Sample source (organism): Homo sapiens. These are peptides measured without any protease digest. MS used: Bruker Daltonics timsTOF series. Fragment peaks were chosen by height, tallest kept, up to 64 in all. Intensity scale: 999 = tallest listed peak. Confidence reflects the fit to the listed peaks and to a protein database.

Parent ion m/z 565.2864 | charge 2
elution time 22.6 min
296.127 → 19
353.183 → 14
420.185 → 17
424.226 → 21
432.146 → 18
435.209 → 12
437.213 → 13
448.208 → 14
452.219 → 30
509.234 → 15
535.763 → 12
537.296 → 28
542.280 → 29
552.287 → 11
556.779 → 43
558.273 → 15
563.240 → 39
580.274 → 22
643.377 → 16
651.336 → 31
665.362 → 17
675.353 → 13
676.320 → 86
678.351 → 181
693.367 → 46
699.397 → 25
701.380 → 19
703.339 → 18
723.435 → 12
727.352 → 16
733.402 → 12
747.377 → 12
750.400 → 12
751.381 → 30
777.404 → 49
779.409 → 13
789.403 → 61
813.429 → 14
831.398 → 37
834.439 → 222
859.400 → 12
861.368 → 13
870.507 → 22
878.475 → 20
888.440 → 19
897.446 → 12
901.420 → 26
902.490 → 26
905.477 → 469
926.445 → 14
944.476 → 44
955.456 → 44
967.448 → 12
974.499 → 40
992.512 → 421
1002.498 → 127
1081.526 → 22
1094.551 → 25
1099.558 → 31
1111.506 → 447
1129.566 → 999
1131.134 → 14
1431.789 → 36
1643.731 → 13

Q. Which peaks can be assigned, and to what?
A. prec (1129.566) | y(9) (905.477) | y(10) (992.512) | y(8) (834.439) | y(6) (678.351) | y(7) (777.404) | b(8) (693.367) | b(10) (955.456) | prec-NH3++ (556.779) | y(10)-H2O (974.499) | b(5) (452.219) | b(7) (580.274) | a(5) (424.226) | b(3) (296.127) | y(9)-NH3 (888.440) | a(8) (665.362) | y(3)-NH3 (420.185) | b(6) (509.234) | b(8)-H2O (675.353) | y(3) (437.213) | a(7) (552.287)

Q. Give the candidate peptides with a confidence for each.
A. HSAGVGAIFDR
Est. probability: 99%

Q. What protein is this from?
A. Retinoic acid receptor RXR-beta (RXRB, P28702), residues 409 to 419 (other genes whose proteins hold it: 1).

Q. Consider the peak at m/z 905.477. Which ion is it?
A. The ion observed at m/z 905.477 is y(9). It represents the last 9 residues (AGVGAIFDR), charge 1+.

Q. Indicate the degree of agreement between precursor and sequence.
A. The calculated m/z is 565.2911, so the error is -8.3 ppm.